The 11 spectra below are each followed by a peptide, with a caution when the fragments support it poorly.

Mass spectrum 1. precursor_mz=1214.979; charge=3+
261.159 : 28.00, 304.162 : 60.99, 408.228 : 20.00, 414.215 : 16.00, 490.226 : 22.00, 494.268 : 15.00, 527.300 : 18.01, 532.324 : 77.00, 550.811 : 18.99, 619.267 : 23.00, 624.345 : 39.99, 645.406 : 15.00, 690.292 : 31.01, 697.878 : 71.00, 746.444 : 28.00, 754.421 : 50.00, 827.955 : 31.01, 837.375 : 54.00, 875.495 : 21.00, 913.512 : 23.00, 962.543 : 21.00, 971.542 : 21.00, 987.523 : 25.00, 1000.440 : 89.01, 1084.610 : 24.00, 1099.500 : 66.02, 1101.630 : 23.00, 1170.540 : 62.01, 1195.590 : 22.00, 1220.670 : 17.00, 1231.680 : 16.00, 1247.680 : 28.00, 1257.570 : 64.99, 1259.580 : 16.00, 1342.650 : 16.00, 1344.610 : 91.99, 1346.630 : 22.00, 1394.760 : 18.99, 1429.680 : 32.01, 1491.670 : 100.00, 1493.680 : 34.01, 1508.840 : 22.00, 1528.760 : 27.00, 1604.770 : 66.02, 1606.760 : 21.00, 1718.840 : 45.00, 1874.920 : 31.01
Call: ASM[Oxidation]RELGLLIFFLFIGVILFSSAVYFAEADER as its M+2 isotope
Confidence in the match: 0.99
Mods: oxidation on M3
Chemical formula: C173H262N38O46S
Organism: Mus musculus
Observed mass: 3641.915 Da (M+2 peak)
Order taken from the database: A1-L9, I15-V17, F26-A27, A29-D30, E31-R32
Fragment matches: 261.159 internal-IF, 304.162 y(2), 408.228 internal-IFF, 490.226 y(4), 494.268 b(9)++, 550.811 b(10)++, 619.267 y(5), 624.345 b(11)++, 697.878 b(12)++, 754.421 b(13)++, 827.955 b(14)++, 837.375 y(7), 875.495 b(15)-H2O++, 962.543 b(17)++, 987.523 b(9), 1000.440 y(8), 1099.500 y(9), 1170.540 y(10), 1247.680 b(11), 1257.570 y(11), 1344.610 y(12), 1394.760 b(12), 1491.670 y(13), 1604.770 y(14)

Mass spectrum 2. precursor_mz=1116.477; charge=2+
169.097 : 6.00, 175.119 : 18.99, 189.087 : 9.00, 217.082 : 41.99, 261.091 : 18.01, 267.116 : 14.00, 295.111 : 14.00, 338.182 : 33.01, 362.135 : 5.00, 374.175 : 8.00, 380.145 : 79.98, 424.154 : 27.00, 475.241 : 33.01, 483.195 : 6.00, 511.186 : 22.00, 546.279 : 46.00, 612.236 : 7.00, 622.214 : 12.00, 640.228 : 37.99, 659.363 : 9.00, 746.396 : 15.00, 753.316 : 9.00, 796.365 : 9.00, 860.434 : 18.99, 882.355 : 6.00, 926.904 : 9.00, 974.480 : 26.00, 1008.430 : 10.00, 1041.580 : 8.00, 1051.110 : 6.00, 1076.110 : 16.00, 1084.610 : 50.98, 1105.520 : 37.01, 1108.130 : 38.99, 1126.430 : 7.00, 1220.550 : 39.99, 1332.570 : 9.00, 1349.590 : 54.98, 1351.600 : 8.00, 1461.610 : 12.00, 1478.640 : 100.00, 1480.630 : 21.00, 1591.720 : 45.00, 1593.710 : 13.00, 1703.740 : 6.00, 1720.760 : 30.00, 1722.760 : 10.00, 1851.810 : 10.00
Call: SEYMEIEEDMNNSIAHYR as its M+1 isotope
Confidence in the match: 0.99
Mods: none
Chemical formula: C93H139N25O35S2
Organism: Mus musculus
Observed mass: 2230.939 Da (M+1 peak)
Order taken from the database: S1-E2
Fragment matches: 175.119 y(1), 189.087 a(2), 217.082 b(2), 261.091 internal-ME, 267.116 internal-YM-CO, 295.111 internal-YM, 338.182 y(2), 362.135 b(3)-H2O, 374.175 internal-MEI, 380.145 b(3), 424.154 internal-EYM, 475.241 y(3), 511.186 b(4), 546.279 y(4), 612.236 a(5), 622.214 b(5)-H2O, 640.228 b(5), 659.363 y(5), 746.396 y(6), 753.316 b(6), 796.365 y(13)++, 860.434 y(7), 882.355 b(7), 974.480 y(8), 1105.520 y(9), 1126.430 b(9), 1220.550 y(10), 1332.570 y(11)-NH3, 1349.590 y(11), 1461.610 y(12)-NH3, 1478.640 y(12), 1591.720 y(13), 1703.740 y(14)-NH3, 1720.760 y(14), 1851.810 y(15)

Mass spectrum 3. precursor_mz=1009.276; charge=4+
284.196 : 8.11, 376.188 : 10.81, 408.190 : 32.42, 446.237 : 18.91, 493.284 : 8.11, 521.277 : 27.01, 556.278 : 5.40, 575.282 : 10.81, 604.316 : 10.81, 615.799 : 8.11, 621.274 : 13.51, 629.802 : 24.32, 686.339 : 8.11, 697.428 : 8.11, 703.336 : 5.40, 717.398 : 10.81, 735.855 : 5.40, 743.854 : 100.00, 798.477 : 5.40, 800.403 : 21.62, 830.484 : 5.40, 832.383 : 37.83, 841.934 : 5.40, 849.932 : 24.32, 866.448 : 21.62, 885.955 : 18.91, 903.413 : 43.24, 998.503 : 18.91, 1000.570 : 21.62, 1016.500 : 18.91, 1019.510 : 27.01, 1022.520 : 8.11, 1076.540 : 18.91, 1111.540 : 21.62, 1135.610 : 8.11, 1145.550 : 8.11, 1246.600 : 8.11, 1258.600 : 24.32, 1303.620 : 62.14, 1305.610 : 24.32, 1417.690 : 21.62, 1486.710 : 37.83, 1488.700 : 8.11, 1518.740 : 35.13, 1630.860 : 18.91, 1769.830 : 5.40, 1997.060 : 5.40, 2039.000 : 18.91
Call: TDFFKNIMNFIDIVAIIPYFITLGTEIAEQEGNQK as its M+1 isotope
Confidence in the match: 0.99
Mods: none
Chemical formula: C187H286N42O55S
Organism: Mus musculus
Observed mass: 4033.075 Da (M+1 peak)
Order taken from the database: T1-I7, M8-N9, A15-I17, P18-F20, I21-L23, G32-K35
Fragment matches: 284.196 internal-IVA, 376.188 internal-FID, 446.237 y(4), 521.277 internal-IPYF, 575.282 y(5), 629.802 b(10)++, 686.339 b(11)++, 703.336 y(6), 743.854 b(12)++, 800.403 b(13)++, 832.383 y(7), 849.932 b(14)++, 866.448 b(7), 903.413 y(8), 998.503 y(9)-H2O, 1016.500 y(9), 1019.510 y(18)++, 1111.540 b(9), 1145.550 y(10), 1246.600 y(11), 1258.600 b(10), 1303.620 y(12), 1486.710 b(12), 1630.860 y(15)

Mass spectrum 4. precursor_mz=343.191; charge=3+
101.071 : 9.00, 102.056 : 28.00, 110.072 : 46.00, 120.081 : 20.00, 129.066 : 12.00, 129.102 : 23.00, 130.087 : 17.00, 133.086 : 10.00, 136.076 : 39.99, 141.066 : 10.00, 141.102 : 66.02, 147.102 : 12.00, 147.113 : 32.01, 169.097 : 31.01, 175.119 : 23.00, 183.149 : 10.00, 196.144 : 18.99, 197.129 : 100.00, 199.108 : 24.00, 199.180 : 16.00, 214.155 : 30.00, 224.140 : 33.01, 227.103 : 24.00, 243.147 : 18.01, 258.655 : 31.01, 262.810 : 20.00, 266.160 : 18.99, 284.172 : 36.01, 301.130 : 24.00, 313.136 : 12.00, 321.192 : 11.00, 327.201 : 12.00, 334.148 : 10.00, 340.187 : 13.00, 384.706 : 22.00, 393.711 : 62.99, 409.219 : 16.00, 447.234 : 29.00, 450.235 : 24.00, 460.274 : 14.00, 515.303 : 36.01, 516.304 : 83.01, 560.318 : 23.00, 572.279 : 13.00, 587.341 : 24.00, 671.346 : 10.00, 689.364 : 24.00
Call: QLPELYHK
Confidence in the match: 0.99
Mods: none
Chemical formula: C48H74N12O13
Observed mass: 1026.551 Da
Specificity: one end was not made by the enzyme
Order taken from the database: Q1-L2
Fragment matches: 101.071 a(1), 102.056 imm. E, 110.072 imm. H, 129.102 y(1)-H2O, 130.087 y(1)-NH3, 136.076 imm. Y, 147.113 y(1), 214.155 a(2), 224.140 b(2)-H2O, 262.810 y(6)+++, 266.160 y(2)-H2O, 284.172 y(2), 321.192 b(3)-H2O, 340.187 internal-LPE, 384.706 y(6)-H2O++, 393.711 y(6)++, 447.234 y(3), 450.235 b(4)-H2O, 560.318 y(4), 671.346 y(5)-H2O, 689.364 y(5)

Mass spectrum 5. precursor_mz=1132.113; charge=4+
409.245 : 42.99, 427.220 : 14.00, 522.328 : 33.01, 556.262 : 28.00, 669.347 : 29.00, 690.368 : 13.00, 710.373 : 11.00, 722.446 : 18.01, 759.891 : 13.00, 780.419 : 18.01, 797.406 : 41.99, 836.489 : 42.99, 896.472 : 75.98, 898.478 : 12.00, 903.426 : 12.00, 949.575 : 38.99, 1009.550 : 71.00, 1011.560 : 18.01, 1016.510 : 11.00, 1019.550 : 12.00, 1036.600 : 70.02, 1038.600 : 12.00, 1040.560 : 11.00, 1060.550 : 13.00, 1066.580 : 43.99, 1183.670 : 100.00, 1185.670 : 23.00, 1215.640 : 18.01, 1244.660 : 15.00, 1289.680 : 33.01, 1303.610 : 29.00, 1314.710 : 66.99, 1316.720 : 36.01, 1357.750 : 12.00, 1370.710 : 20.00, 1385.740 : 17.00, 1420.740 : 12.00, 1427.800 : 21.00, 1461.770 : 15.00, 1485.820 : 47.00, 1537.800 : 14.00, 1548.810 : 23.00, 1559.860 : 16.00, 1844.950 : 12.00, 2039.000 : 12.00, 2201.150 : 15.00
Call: SPELELQVLGPQ[Deamidated]SSAPVWFHILFYLSVGIMFSLNTVLYVK as its M+2 isotope
Confidence in the match: 0.55
Next best: SPELELQVLGPQSSAPVWFHILFYLSVGIMFSLNTVLYVK as its M+3 isotope - 0.30
Deamidation and a 13C precursor both add about 1 Da.
Organism: Mus musculus
Observed mass: 4524.423 Da (M+2 peak)
Fragment matches (top candidate): 409.245 y(3), 427.220 b(4), 522.328 y(4), 556.262 b(5), 669.347 b(6), 710.373 internal-PELELQ, 722.446 y(6), 780.419 internal-PVWFHI, 797.406 b(7), 836.489 y(7), 896.472 b(8), 949.575 y(8), 1009.550 b(9), 1036.600 y(9), 1066.580 b(10), 1183.670 y(10), 1215.640 b(22)++, 1314.710 y(11), 1370.710 b(24)++, 1427.800 y(12), 1461.770 b(26)-H2O++, 1548.810 b(28)++

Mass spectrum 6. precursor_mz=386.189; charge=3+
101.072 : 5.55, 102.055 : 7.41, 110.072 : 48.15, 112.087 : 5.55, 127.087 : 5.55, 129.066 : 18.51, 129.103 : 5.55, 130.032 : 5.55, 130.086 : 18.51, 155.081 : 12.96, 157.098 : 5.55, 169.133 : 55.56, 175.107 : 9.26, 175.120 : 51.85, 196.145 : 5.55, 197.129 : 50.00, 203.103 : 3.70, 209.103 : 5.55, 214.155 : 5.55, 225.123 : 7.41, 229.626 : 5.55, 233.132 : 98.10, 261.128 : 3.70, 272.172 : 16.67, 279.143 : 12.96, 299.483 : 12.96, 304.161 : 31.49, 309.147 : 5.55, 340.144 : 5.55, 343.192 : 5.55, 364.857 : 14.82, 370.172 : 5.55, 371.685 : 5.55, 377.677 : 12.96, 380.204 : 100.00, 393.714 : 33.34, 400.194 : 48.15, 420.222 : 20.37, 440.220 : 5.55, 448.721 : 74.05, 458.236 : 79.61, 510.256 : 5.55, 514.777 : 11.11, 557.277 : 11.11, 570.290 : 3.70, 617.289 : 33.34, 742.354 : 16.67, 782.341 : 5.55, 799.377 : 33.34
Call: M[Oxidation]LPGGGAHGSTR
Confidence in the match: 0.95
Mods: oxidation on M1
Chemical formula: C46H77N17O16S
Organism: Mus musculus
Observed mass: 1155.545 Da
Specificity: one end was not made by the enzyme
Order taken from the database: M1-L2, G5-A7, G9-T11
Fragment matches: 101.072 internal-GA-CO, 110.072 imm. H, 112.087 imm. R-NH3, 127.087 internal-PG-CO, 129.066 internal-GA, 155.081 internal-PG, 175.120 y(1), 197.129 b(2)-CH4SO, 209.103 internal-AH, 233.132 a(2), 261.128 b(2), 279.143 y(5)++, 299.483 y(10)+++, 364.857 prec-CH4SO+++, 371.685 y(8)++, 400.194 y(9)++, 420.222 y(4), 448.721 y(10)++, 557.277 y(5), 742.354 y(8), 782.341 y(9)-NH3, 799.377 y(9)

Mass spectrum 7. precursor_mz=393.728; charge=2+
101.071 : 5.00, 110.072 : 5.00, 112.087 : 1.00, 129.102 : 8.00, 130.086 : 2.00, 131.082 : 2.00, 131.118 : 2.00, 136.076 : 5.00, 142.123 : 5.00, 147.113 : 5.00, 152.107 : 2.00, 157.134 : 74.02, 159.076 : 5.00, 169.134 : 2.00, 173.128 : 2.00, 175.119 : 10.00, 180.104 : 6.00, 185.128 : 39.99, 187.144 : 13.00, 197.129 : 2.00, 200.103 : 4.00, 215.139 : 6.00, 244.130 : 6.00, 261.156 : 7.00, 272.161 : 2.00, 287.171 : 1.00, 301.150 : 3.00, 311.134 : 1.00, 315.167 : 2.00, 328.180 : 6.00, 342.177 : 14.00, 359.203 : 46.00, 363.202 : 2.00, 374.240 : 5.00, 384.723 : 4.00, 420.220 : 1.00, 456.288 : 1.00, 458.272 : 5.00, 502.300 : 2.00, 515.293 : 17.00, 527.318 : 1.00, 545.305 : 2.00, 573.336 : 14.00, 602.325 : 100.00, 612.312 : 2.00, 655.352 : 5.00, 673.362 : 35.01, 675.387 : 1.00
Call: LASGVP[Oxidation]AR
Confidence in the match: 0.75
Observed mass: 785.441 Da
Fragment matches: 112.087 imm. R-NH3, 131.082 internal-AS-CO, 157.134 a(2), 159.076 internal-AS, 175.119 y(1), 185.128 b(2), 244.130 internal-SGV, 272.161 b(3), 315.167 internal-ASGV, 328.180 y(7)-H2O++, 342.177 y(3)-NH3, 359.203 y(3), 384.723 prec-H2O++, 458.272 y(4), 515.293 y(5), 602.325 y(6), 655.352 y(7)-H2O, 673.362 y(7)

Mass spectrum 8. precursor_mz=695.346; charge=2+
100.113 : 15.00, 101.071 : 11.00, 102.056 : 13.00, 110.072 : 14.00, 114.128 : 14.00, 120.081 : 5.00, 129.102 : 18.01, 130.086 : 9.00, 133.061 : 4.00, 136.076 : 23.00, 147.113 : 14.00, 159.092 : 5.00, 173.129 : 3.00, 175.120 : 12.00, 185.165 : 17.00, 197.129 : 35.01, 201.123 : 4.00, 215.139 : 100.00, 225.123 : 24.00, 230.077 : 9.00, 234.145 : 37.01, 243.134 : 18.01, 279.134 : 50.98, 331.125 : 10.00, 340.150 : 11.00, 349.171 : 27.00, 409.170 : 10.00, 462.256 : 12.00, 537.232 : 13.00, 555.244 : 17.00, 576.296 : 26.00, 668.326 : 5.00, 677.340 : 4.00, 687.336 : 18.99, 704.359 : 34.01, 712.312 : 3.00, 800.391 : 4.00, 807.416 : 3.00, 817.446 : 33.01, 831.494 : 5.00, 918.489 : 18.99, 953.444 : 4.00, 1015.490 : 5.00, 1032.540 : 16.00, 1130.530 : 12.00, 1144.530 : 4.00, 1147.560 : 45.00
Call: EIDNTLQNIN[Deamidated]SK
Confidence in the match: 0.99
Mods: deamidation on N10
Chemical formula: C57H96N16O24
Organism: Mus musculus
Observed mass: 1388.677 Da
Order taken from the database: E1-I2
Fragment matches: 101.071 imm. Q, 102.056 a(1), 129.102 y(1)-H2O, 130.086 y(1)-NH3, 147.113 y(1), 215.139 a(2), 225.123 b(2)-H2O, 230.077 internal-DN, 234.145 y(2), 243.134 b(2), 331.125 internal-DNT, 340.150 b(3)-H2O, 349.171 y(3), 462.256 y(4), 555.244 b(5)-H2O, 576.296 y(5), 668.326 b(6)-H2O, 687.336 y(6)-NH3, 704.359 y(6), 817.446 y(7), 918.489 y(8), 1032.540 y(9), 1130.530 y(10)-NH3, 1147.560 y(10)

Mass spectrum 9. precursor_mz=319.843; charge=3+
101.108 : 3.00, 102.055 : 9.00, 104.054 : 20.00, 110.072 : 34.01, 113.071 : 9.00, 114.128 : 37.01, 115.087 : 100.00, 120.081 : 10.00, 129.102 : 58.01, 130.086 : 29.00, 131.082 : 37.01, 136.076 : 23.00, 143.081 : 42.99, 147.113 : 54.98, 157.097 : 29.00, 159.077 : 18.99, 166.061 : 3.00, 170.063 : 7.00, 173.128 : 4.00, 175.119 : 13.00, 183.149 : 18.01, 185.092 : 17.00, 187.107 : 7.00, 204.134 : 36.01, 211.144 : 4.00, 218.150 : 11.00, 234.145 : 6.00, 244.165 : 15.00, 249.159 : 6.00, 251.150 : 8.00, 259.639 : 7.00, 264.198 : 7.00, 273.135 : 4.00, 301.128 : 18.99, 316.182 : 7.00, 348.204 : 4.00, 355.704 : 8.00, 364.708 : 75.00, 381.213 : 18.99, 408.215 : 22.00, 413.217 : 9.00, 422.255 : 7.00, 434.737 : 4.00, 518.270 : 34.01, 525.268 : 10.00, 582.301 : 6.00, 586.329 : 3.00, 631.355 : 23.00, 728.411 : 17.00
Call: AASPLHYAK
Confidence in the match: 0.99
Mods: none
Chemical formula: C44H68N12O12
Organism: Mus musculus
Observed mass: 956.507 Da
Specificity: one end was not made by the enzyme
Order taken from the database: none
Fragment matches: 101.108 imm. K, 110.072 imm. H, 115.087 a(2), 129.102 y(1)-H2O, 130.086 y(1)-NH3, 131.082 internal-AS-CO, 136.076 imm. Y, 143.081 b(2), 147.113 y(1), 157.097 internal-SP-CO, 159.077 internal-AS, 183.149 internal-PL-CO, 185.092 internal-SP, 211.144 internal-PL, 218.150 y(2), 251.150 internal-LH, 259.639 y(4)++, 273.135 internal-HY-CO, 301.128 internal-HY, 316.182 y(5)++, 348.204 internal-PLH, 364.708 y(6)++, 381.213 y(3), 434.737 y(8)-H2O++, 518.270 y(4), 582.301 internal-PLHYA, 631.355 y(5), 728.411 y(6)

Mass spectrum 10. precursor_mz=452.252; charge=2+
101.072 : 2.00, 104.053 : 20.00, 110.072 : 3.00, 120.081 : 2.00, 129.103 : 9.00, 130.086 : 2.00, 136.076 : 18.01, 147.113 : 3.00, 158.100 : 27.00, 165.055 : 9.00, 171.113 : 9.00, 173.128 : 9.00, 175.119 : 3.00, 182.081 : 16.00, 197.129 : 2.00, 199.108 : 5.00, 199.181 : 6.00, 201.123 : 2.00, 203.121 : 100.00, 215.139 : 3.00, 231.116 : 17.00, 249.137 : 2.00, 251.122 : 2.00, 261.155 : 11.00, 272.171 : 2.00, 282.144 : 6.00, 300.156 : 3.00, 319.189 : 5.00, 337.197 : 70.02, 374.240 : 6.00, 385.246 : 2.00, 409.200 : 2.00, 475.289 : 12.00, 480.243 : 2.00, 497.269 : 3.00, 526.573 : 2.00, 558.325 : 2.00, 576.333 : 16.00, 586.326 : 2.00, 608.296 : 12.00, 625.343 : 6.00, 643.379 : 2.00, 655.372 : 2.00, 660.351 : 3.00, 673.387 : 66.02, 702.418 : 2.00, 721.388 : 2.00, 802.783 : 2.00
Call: MVPTTIGGK
Confidence in the match: 0.99
Mods: none
Chemical formula: C39H70N10O12S
Organism: Mus musculus
Observed mass: 902.489 Da
Specificity: one end was not made by the enzyme
Order taken from the database: M1-V2
Fragment matches: 104.053 imm. M, 129.103 y(1)-H2O, 130.086 y(1)-NH3, 147.113 y(1), 171.113 internal-IG, 197.129 internal-VP, 199.108 internal-PT, 203.121 a(2), 215.139 internal-TI, 231.116 b(2), 261.155 y(3), 282.144 internal-PTT-H2O, 300.156 internal-PTT, 337.197 y(7)++, 374.240 y(4), 475.289 y(5), 558.325 y(6)-H2O, 576.333 y(6), 625.343 b(6)-H2O, 655.372 y(7)-H2O, 673.387 y(7)

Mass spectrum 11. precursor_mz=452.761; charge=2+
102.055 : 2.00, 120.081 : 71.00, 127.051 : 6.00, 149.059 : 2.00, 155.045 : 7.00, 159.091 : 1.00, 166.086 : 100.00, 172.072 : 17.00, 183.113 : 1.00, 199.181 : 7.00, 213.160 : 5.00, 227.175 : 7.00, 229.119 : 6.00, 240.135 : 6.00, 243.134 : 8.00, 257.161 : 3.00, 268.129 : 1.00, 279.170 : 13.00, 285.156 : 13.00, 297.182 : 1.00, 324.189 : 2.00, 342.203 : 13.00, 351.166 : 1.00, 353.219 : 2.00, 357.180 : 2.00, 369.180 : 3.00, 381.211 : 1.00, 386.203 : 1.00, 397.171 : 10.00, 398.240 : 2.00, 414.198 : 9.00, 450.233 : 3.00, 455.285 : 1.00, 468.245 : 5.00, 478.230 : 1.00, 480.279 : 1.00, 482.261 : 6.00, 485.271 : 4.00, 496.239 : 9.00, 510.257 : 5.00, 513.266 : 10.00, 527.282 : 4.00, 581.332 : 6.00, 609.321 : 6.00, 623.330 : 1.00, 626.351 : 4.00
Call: GNLEVLLF
Confidence in the match: 0.99
Mods: none
Chemical formula: C43H69N9O12
Observed mass: 903.507 Da
Specificity: one end was not made by the enzyme
Order taken from the database: G1-N2
Fragment matches: 102.055 imm. E, 120.081 imm. F, 155.045 b(2)-NH3, 166.086 y(1), 172.072 b(2), 199.181 internal-LL-CO, 213.160 internal-VL, 227.175 internal-LL, 229.119 internal-EV, 243.134 internal-LE, 257.161 a(3), 268.129 b(3)-NH3, 279.170 y(2), 285.156 b(3), 324.189 internal-LEV-H2O, 342.203 internal-LEV, 386.203 a(4), 397.171 b(4)-NH3, 414.198 b(4), 455.285 internal-LEVL, 485.271 a(5), 496.239 b(5)-NH3, 513.266 b(5), 609.321 b(6)-NH3, 626.351 b(6)

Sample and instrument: Species: Mus musculus. Digestion: trypsin. Which instrument? Q Exactive.